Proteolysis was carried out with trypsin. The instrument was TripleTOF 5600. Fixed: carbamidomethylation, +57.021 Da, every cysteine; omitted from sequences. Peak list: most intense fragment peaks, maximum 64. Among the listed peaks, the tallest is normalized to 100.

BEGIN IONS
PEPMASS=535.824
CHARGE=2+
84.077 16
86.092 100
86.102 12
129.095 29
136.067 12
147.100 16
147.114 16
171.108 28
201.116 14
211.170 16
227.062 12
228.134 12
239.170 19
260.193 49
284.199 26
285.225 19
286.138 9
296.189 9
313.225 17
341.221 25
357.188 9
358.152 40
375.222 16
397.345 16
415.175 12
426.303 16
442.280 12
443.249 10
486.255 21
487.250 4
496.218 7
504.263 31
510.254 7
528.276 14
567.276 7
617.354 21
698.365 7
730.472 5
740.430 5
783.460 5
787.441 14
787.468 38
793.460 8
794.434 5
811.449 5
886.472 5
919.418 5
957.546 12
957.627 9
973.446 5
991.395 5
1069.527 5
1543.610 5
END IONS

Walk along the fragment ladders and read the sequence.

In neutral form, the 2+ precursor at m/z 535.824 has a mass of 1069.633 Da.

The y series is read from the C-terminus and starts from water plus a proton (19.018):
y1 147.114: +128.096 = K
y2 260.193: +113.079 = L/I
y3 375.222: +115.029 = D
y4 504.263: +129.041 = E
y5 617.354: +113.091 = L/I
y7 787.468: +170.114 = a gap (could be A + V, or G + L/I, in either order)
MH+ - last y ion: 283.17 = a gap, left open

In the b series, reading runs from the N-terminus and begins at a proton (1.007):
b? 284.199: +283.192 = a gap, left open
b? 341.221: +57.022 = G
b? 811.449: +470.228 = a gap, left open
Beyond the last b ion, up to the whole peptide (MH+, less water): 241.18 = a gap (could be K + L/I, in either order)

The complement of y 617.354 lies 113.07 from b 341.221: L/I

Sequence with mass gaps: <283.192>GLLEDLK. Leu and Ile weigh the same, so both are written L.

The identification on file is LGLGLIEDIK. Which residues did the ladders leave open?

283.192: LGL, 283.190 by calculation
Total: 1069.638 Da calculated, 1069.633 Da from the precursor.

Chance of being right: 99%
Fragment ions: y1 (147.114), y2 (260.193), y3 (375.222), y4 (504.263), y5 (617.354), y7 (787.468), y9 (957.546), b3 (284.199), b4 (341.221), b8 (811.449), y4-H2O (486.255), b8-H2O (793.460), a4 (313.225), a8 (783.460), int GLG (228.134)